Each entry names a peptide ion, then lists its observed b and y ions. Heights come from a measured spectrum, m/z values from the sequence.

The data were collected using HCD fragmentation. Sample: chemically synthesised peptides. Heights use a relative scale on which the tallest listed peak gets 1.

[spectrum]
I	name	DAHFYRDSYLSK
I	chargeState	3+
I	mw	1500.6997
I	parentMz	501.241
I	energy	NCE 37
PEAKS
147.113/0.87 y1;
187.071/0.09 b2;
234.145/1.00 y2;
324.130/0.80 b3;
347.229/0.16 y3;
395.685/0.06 b6^2;
453.199/0.22 b7^2;
496.715/0.71 b8^2;
510.292/0.07 y4;
516.261/0.23 y8^2;
578.246/0.24 b9^2;
589.796/0.56 y9^2;
597.324/0.07 y5;
634.262/0.05 b5;
634.788/0.05 b10^2;
658.325/0.20 y10^2;
678.304/0.02 b11^2;
712.351/0.04 y6;
790.363/0.04 b6;
905.390/0.06 b7;
992.422/0.33 b8;
1031.516/0.10 y8;
1155.485/0.30 b9;
1178.584/0.08 y9;
1268.569/0.02 b10

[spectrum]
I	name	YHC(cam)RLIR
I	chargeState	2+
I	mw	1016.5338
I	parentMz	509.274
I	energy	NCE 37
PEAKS
175.119/1.00 y1;
288.203/0.07 y2;
301.130/0.89 b2;
309.134/0.04 b4^2;
359.213/0.10 y5^2;
365.676/0.10 b5^2;
401.287/0.14 y3;
422.218/0.03 b6^2;
427.743/0.40 y6^2;
461.160/0.10 b3;
557.388/0.04 y4;
617.261/0.22 b4;
717.419/0.11 y5;
730.345/0.16 b5;
843.429/0.20 b6

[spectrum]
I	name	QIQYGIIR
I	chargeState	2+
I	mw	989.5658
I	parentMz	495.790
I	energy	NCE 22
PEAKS
175.119/0.14 y1;
242.150/0.28 b2;
288.203/0.40 y2;
311.190/0.01 y5^2;
370.208/0.09 b3;
375.219/0.26 y6^2;
401.287/0.09 y3;
431.761/0.03 y7^2;
458.309/0.87 y4;
533.272/0.02 b4;
621.372/1.00 y5;
703.377/0.01 b6;
749.430/0.89 y6;
816.461/0.01 b7;
862.515/0.04 y7

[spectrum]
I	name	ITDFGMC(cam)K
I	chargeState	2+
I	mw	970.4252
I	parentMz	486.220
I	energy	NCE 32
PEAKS
147.113/0.11 y1;
215.139/0.37 b2;
307.143/0.67 y2;
321.641/0.02 y5^2;
330.166/0.06 b3;
438.184/0.14 y3;
495.205/0.44 y4;
642.274/0.67 y5;
757.301/0.87 y6;
858.348/1.00 y7

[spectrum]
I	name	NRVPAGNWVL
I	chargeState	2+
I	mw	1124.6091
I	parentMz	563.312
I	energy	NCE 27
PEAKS
132.102/0.05 y1;
231.170/0.17 y2;
271.151/0.05 b2;
355.191/0.05 b7^2;
370.220/0.15 b3;
448.230/0.65 b8^2;
467.272/0.01 b4;
497.764/0.16 b9^2;
506.290/0.03 y9^2;
531.293/0.01 y4;
538.310/0.06 b5;
595.331/0.04 b6;
709.374/0.65 b7;
756.404/0.07 y7;
855.472/0.02 y8;
895.453/1.00 b8;
994.522/0.09 b9

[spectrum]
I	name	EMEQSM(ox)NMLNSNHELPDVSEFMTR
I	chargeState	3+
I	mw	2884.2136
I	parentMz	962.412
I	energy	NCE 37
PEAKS
175.119/0.22 y1;
261.090/0.15 b2;
554.276/0.25 y4;
683.318/0.07 y5;
730.846/0.05 y12^2;
770.350/0.22 y6;
869.419/0.52 y7;
888.404/0.06 y15^2;
984.445/0.14 y8;
1081.498/1.00 y9;
1194.582/0.30 y10;
1323.625/0.21 y11;
1378.593/0.04 y23^2;
1460.684/0.07 y12

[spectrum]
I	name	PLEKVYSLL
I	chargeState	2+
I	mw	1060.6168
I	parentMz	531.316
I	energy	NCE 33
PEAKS
132.102/0.74 y1;
211.144/0.41 b2;
245.186/0.40 y2;
332.218/0.04 y3;
340.187/0.28 b3;
361.726/0.04 y6^2;
409.226/0.24 b7^2;
465.768/0.15 b8^2;
468.282/0.25 b4;
495.281/0.04 y4;
567.350/0.26 b5;
722.445/0.10 y6;
730.413/0.22 b6;
817.445/1.00 b7;
851.487/0.39 y7;
930.529/0.36 b8;
964.571/0.26 y8

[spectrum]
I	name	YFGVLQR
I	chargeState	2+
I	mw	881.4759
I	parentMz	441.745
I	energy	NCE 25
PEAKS
175.119/0.02 y1;
258.169/0.01 y4^2;
286.679/0.01 y5^2;
303.178/0.03 y2;
311.139/0.15 b2;
360.214/0.04 y6^2;
368.160/0.06 b3;
416.262/0.14 y3;
467.229/0.01 b4;
515.330/0.05 y4;
572.352/1.00 y5;
580.313/0.01 b5;
708.372/0.01 b6;
719.420/0.18 y6

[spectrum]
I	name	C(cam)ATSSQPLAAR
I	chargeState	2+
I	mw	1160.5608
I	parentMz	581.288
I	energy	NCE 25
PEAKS
175.119/0.11 y1;
232.075/0.56 b2;
246.156/0.13 y2;
317.193/0.09 y3;
333.123/0.40 b3;
420.155/0.07 b4;
430.277/0.02 y4;
465.754/0.06 y9^2;
507.187/0.03 b5;
527.330/0.82 y5;
635.245/0.12 b6;
655.389/0.23 y6;
742.421/0.40 y7;
829.453/0.51 y8;
916.419/0.05 b9;
930.500/1.00 y9;
987.456/0.02 b10;
1001.537/0.08 y10

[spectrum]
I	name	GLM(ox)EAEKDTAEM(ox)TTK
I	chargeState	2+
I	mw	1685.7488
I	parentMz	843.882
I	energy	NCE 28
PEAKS
248.160/0.42 y2;
318.148/0.31 b3;
349.208/0.30 y3;
447.191/0.47 b4;
496.244/0.38 y4;
518.228/0.40 b5;
620.790/0.24 y11^2;
625.286/0.23 y5;
647.271/0.62 b6;
685.311/0.21 y12^2;
758.829/0.94 y13^2;
797.371/0.48 y7;
890.392/0.38 b8;
912.398/0.87 y8;
1040.493/0.74 y9;
1169.535/1.00 y10;
1240.573/0.24 y11;
1369.615/0.42 y12

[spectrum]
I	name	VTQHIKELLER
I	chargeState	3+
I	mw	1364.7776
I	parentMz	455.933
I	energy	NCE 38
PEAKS
175.119/0.58 y1;
201.123/0.05 b2;
304.162/0.13 y2;
417.246/0.25 y3;
519.309/0.37 y8^2;
530.330/0.37 y4;
633.862/0.14 y10^2;
659.372/0.45 y5;
787.467/1.00 y6;
900.551/0.70 y7;
1037.610/0.35 y8

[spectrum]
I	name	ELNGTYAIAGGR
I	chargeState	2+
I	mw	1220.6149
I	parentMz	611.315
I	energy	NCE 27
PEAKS
175.119/0.02 y1;
232.140/0.05 y2;
243.134/0.26 b2;
289.162/0.36 y3;
354.195/0.02 y7^2;
357.177/0.08 b3;
360.199/0.89 y4;
404.719/0.01 y8^2;
414.198/0.03 b4;
433.230/0.01 y9^2;
473.283/0.52 y5;
490.251/0.07 y10^2;
515.246/0.04 b5;
544.320/0.84 y6;
546.793/0.02 y11^2;
678.309/0.01 b6;
707.383/1.00 y7;
749.346/0.03 b7;
808.431/0.25 y8;
862.430/0.01 b8;
865.453/0.46 y9;
933.468/0.01 b9;
979.496/0.61 y10;
1092.580/0.01 y11

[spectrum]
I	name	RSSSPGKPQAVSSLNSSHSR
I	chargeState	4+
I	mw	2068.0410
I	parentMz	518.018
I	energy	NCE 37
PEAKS
175.119/0.35 y1;
200.109/0.35 y3^2;
243.625/0.15 y4^2;
262.151/0.42 y2;
287.141/0.14 y5^2;
344.162/0.11 y6^2;
399.210/0.56 y3;
399.217/0.56 b8^2;
418.204/0.46 b4;
457.232/0.31 y13^3;
486.242/0.70 y4;
487.736/0.14 y9^2;
498.765/0.33 b10^2;
548.299/0.22 b11^2;
572.279/0.65 b6;
573.274/1.00 y5;
591.815/0.13 b12^2;
635.331/0.31 b13^2;
685.345/0.09 y13^2;
687.317/0.83 y6;
691.873/0.18 b14^2;
700.374/0.81 b7;
748.894/0.12 b15^2;
800.401/0.14 y7;
887.433/0.17 y8;
974.465/0.24 y9;
1144.571/0.10 y11